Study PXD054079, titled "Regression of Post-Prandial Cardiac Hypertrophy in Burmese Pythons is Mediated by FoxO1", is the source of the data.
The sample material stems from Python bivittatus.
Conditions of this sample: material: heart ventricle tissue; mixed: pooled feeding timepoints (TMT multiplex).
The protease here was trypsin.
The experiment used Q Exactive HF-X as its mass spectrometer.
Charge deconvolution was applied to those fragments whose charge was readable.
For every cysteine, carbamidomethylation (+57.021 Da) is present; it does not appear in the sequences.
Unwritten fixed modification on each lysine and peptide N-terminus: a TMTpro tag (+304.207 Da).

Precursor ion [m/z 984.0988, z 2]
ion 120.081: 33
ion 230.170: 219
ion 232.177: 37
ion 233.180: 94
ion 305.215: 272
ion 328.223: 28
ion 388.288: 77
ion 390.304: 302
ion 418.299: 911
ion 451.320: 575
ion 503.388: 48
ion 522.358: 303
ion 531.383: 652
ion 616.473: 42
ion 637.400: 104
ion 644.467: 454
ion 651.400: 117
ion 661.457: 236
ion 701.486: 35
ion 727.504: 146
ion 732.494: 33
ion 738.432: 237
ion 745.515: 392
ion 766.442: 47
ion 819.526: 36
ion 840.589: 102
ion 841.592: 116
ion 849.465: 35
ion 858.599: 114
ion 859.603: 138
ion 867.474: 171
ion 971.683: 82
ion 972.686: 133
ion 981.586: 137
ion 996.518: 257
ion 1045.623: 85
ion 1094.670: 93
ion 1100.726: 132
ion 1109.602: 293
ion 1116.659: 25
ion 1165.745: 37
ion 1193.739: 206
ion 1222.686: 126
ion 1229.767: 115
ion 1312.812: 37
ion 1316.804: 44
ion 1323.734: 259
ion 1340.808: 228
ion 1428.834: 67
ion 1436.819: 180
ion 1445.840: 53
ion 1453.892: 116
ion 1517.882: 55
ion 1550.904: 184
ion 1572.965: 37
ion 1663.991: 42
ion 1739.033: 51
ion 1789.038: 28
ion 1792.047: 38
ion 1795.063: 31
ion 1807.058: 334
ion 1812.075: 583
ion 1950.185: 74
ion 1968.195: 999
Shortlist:
* IIITIIEESEAK (confidence 99%)
Molecular formula: C77[13C]14H157N15[15N]4O27; Calculated mass: 1966.1847 Da; Precursor error: -0.9 ppm; Share of listed intensity explained: 58%; Backbone bonds with an ion: 11 of 11; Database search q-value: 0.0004; Protein match: Plectin isoform X1 (LOC103048428, A0A9F3QTW4); Organism: Python bivittatus; Measured neutral mass: 1966.183 Da
Peak annotations:
  418.299 b1
  531.383 b2
  451.320 y1
  644.467 b3
  745.515 b4
  522.358 y2
  390.304 a1
  1109.602 y7
  305.215 tag ion
  1323.734 y9
  996.518 y6
  738.432 y4
  1436.819 y10
  867.474 y5
  727.504 b4-H2O
  1100.726 b7
  1222.686 y8
  651.400 y3
  1229.767 b8
  858.599 b5
  840.589 b5-H2O
  971.683 b6
  1445.840 b10
  503.388 a2
  766.442 y11-H2O(2+)
  1316.804 b9
  616.473 a3
  849.465 y5-H2O
  328.223 int(IIT)